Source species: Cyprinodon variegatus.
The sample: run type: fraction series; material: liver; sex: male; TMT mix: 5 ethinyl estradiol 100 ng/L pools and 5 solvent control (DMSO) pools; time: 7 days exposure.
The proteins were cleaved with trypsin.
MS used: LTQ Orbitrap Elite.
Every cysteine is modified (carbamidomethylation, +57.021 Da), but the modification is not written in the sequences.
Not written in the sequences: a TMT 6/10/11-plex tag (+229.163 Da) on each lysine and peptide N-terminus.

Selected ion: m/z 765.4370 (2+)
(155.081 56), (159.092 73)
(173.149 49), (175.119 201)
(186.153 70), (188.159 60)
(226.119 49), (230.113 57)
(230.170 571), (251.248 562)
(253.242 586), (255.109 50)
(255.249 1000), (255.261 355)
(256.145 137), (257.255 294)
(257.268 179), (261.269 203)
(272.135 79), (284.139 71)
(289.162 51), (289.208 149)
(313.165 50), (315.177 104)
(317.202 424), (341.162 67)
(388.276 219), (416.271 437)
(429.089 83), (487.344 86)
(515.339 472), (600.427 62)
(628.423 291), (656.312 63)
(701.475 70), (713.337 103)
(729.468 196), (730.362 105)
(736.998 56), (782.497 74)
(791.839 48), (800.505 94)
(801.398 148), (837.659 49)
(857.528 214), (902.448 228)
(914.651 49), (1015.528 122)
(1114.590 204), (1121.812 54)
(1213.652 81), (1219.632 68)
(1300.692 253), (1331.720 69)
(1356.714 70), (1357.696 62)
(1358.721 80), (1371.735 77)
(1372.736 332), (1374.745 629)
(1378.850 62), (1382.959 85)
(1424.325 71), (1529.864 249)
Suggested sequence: SVVITAGPWTNR - high, 99%
Formula: C66[13C]4H113N18[15N]O19
Calculated mass: 1528.8565 Da
Mass error: +1.9 ppm
Explained intensity: 47%
Bonds covered: 9 of 11
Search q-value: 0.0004
Observed mass: 1528.859 Da
Order not shown by the fragments: P8-T10
Fragment assignments: 159.092 imm(W); 175.119 y1; 226.119 internal AGP; 230.113 internal TAG; 230.170 cleaved tag; 272.135 y2-NH3; 289.162 y2; 289.208 a1; 317.202 b1; 341.162 internal GPW; 388.276 a2; 416.271 b2; 487.344 a3; 515.339 b3; 600.427 a4; 628.423 b4; 656.312 y5-NH3; 701.475 a5; 713.337 y6-NH3; 729.468 b5; 730.362 y6; 782.497 b6-H2O; 800.505 b6; 801.398 y7; 857.528 b7; 902.448 y8; 1015.528 y9; 1114.590 y10; 1213.652 y11; 1529.864 precursor